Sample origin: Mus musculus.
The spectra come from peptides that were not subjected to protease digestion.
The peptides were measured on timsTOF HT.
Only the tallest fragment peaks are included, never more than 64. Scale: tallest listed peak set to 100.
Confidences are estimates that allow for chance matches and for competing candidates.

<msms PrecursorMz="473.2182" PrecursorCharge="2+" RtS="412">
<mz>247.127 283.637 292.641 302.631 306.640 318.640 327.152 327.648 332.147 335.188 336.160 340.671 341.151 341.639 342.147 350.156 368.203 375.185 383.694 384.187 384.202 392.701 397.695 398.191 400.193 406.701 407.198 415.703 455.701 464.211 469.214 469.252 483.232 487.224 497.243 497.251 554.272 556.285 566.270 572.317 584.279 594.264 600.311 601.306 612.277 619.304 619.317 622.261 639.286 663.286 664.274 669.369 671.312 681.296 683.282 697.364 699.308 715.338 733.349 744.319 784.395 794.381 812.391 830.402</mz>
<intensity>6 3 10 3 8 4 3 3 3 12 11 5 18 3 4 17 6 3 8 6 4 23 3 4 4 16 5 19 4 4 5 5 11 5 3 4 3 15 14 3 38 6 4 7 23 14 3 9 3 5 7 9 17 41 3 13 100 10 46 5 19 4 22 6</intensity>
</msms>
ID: DPNRESLD
Confidence in the match: 0.99
Precursor mass error: +2.0 ppm | Explained intensity: 71% | Backbone bonds with an ion: 7 of 7 | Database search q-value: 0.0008 | Source protein: Islet amyloid polypeptide (Iapp, P12968) | Position in protein: 82-89 | Protein's organism: Mus musculus | Measured neutral mass: 944.422 Da | Stretches of unproven order: none
Peaks accounted for: y2+ 247.127, b5++ 306.640, b6-H2O++ 341.151, b6-NH3++ 341.639, b6++ 350.156, int. PNR 368.203, b7-H2O++ 397.695, b7-NH3++ 398.191, int. NRE 400.193, b7++ 406.701, y7-NH3++ 407.198, y7++ 415.703, parent-H2O++ 464.211, b4+ 483.232, int. NRES 487.224, int. PNRE 497.251, a5+ 584.279, b5-H2O+ 594.264, y5-H2O+ 601.306, b5+ 612.277, y5+ 619.304, a6+ 671.312, b6-H2O+ 681.296, int. PNRESL 697.364, b6+ 699.308, y6-H2O+ 715.338, y6+ 733.349, a7+ 784.395, b7-H2O+ 794.381, b7+ 812.391, y7+ 830.402